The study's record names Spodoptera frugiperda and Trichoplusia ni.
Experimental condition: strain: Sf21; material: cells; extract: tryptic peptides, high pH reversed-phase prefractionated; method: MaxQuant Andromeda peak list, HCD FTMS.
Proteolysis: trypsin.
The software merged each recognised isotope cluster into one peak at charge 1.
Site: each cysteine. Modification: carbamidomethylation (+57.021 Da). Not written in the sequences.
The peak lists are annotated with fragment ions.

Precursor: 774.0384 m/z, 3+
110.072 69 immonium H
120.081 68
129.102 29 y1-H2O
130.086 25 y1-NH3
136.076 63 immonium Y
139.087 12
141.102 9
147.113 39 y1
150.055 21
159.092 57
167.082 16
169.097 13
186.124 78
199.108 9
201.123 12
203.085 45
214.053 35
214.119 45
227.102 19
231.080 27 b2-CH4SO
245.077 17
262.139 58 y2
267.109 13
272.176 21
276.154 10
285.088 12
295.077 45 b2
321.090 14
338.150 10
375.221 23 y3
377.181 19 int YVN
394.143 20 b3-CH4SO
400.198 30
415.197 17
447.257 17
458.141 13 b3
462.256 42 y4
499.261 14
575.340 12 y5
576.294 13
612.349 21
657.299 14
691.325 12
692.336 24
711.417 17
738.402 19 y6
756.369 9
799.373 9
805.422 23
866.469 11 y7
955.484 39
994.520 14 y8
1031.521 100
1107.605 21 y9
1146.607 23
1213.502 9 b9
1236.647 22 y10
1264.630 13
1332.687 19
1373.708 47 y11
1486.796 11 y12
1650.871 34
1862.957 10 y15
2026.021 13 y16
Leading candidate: M[+15.9949]M[+15.9949]YVNYLHELQQYLSLDK
Conf.: secure
PTMs: oxidation on M1 and oxidation on M2
Elemental formula: C104H158N24O32S2
Calculated mass: 2319.0915 Da
Residues the ladder does not order: V4-Y6